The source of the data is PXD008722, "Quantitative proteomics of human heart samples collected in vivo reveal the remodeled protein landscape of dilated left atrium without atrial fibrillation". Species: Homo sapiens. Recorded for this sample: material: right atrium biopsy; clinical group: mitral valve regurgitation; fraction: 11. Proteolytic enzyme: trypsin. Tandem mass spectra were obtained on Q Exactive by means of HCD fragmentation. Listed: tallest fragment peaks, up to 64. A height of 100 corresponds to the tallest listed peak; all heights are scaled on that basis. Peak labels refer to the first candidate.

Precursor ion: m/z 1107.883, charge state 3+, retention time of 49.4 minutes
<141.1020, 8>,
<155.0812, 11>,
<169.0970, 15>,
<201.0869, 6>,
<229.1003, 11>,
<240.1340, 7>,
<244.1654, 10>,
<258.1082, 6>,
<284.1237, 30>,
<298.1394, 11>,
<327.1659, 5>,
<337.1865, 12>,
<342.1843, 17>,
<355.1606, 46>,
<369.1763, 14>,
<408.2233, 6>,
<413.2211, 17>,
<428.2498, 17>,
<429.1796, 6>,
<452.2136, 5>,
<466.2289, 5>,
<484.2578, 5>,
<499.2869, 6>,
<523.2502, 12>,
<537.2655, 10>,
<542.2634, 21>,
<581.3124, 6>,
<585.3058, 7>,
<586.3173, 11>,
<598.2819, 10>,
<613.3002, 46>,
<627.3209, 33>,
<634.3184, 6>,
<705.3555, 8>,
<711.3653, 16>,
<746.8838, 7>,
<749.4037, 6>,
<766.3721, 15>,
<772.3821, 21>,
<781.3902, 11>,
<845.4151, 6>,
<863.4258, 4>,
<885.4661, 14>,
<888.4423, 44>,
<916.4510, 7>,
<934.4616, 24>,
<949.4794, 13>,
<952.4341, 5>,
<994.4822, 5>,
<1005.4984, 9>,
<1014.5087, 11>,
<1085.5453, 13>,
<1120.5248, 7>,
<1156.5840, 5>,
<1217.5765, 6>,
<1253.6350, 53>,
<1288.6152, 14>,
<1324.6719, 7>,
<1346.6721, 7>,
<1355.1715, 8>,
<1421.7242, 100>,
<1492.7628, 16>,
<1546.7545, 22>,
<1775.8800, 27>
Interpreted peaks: 244.1654 = y2; 428.2498 = y4; 499.2869 = y5; 586.3173 = y6; 772.3821 = y8; 885.4661 = y9; 1014.5087 = y10; 1085.5453 = y11; 1156.5840 = y12; 1253.6350 = y13; 627.3209 = y13²⁺; 1324.6719 = y14; 1421.7242 = y15; 711.3653 = y15²⁺; 1492.7628 = y16; 746.8838 = y16²⁺; 1775.8800 = y19; 888.4423 = y19²⁺; 1355.1715 = y30²⁺; 201.0869 = b2; 298.1394 = b3; 429.1796 = b4; 542.2634 = b5; 613.3002 = b6; 781.3902 = b8; 949.4794 = b10; 1546.7545 = b17; 994.4822 = y22-NH3²⁺; 585.3058 = a6; 141.1020 = int(AP-CO); 155.0812 = int(PG); 169.0970 = int(AP); 229.1003 = int(PM); 240.1340 = int(APA); 258.1082 = int(GEA); 284.1237 = int(PGE); 327.1659 = int(TGAP); 337.1865 = int(APAP); 342.1843 = int(PML); 355.1606 = int(APGE); 369.1763 = int(APAE); 408.2233 = int(PAPAA); 413.2211 = int(PMLA); 452.2136 = int(PGEAP); 466.2289 = int(PAPAE); 523.2502 = int(PGEAPA); 537.2655 = int(PAPAEA); 581.3124 = int(PMLAPA)
Shortlist:
1. AEPMLAPAPAPAEATGAPGEAPAPAAELGESAPSPK	secure, 99%
Matched intensity: 85% | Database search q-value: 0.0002 | Protein: Myosin-binding protein C, cardiac-type (MYBPC3, Q14896) | Residues: 100-135 | Neutral mass: 3320.627 Da | Order not fixed by the main ion series: A1-E2, P7-A8, P9-A10, P11-A17, P18-E20, G29-E30, P33-S34, P35-K36